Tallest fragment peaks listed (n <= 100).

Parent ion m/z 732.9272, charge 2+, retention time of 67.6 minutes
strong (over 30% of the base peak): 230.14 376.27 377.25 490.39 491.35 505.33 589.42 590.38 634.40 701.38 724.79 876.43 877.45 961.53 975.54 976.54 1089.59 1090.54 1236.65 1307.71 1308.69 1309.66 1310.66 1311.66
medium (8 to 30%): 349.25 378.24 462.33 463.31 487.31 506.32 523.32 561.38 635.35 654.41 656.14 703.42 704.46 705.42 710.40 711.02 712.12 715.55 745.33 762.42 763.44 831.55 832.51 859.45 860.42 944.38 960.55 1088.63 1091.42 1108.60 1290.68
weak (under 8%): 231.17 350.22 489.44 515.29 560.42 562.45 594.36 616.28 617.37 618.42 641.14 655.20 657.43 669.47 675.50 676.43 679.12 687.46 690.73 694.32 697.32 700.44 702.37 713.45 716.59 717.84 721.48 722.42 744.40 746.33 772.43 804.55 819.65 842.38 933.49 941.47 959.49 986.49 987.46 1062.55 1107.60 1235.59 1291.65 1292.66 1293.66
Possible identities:
- (+229.16)-FIVNQEEK(+229.16) (prob. 99%)
Molecular formula: C61[13C]8H111N13[15N]2O19; Calculated mass: 1463.8390 Da; Bond coverage: 7 of 7; From protein: Rho GTPase-activating protein 15 (ARHGAP15, Q53QZ3); Precursor neutral mass: 1463.840 Da
Peaks accounted for:
a1 349.25
y1 376.27
b1 377.25
b1 isotope 378.24
a2 462.33
y2-H2O 487.31
b2 490.39
y2 505.33
y2 isotope 506.32
a3 561.38
b3 589.42
y3-H2O 616.28
y3 634.40
y3 isotope 635.35
a4 675.50
b4 703.42
y4-H2O 744.40
y4-NH3 745.33
y4-NH3 isotope 746.33
y4 762.42
b5 831.55
y5-NH3 859.45
y5 876.43
b6 960.55
y6 975.54
y7 1088.63
b7 1089.59
b7 isotope 1090.54

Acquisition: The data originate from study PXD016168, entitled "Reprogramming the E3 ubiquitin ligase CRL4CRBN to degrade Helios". The origin of the sample is Homo sapiens. Experimental condition: run type: fraction series; strain: Jurkat; material: cells; health: T-cell acute lymphoblastic leukemia cell line; time: 4 hours; tmt channels: vehicle (DMSO) x3, ALV1 1 µM, ALV2 1 µM; fraction: 1. Protease: trypsin. Instrument: Orbitrap Fusion Lumos (fragmentation by CID). Low-resolution MS/MS; allow 0.5 m/z on fragment masses.